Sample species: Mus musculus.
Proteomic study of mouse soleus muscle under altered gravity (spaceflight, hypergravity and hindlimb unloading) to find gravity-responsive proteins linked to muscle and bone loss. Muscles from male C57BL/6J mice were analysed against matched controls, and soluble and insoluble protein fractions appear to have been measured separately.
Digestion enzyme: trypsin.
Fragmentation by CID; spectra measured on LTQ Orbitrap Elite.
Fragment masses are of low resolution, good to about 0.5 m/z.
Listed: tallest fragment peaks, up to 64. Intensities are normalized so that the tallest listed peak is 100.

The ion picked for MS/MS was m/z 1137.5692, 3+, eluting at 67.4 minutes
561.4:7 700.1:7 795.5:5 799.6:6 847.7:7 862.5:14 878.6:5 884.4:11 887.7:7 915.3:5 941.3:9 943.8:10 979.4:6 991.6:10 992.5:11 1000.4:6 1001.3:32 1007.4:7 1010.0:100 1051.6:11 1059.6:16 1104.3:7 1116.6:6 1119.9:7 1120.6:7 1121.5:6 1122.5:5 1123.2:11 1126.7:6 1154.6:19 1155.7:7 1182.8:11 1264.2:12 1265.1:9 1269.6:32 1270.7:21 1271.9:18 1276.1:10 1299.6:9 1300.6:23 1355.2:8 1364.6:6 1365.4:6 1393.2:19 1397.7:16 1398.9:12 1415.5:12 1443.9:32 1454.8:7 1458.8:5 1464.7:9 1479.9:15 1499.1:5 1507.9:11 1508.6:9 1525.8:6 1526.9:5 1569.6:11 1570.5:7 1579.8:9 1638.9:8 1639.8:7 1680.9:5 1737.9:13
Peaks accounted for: 862.5: y8 | 991.6: y9 | 1154.6: y10 | 1269.6: y11 | 1397.7: y12 | 1525.8: y13 | 1638.9: y14 | 1182.8: y20 2+ | 1264.2: y21 2+ | 1299.6: y22 2+ | 1393.2: y23 2+ | 1051.6: y26 3+ | 884.4: b8 | 943.8: b16 2+ | 1569.6: b27 2+ | 795.5: b7-H2O | 1507.9: y25 2+ or y13-H2O | 1155.7: y10 iso1 | 1270.7: y11 iso1 | 1526.9: y13 iso1 | 1639.8: y14 iso1
What it could be:
  ASTHETWAYGK[Carbamidomethyl]EQILLQKDYESASLTEVR, low, 55%
  ASTHETWAYGKE[Carbamidomethyl]QILLQKDYESASLTEVR, very low, 15%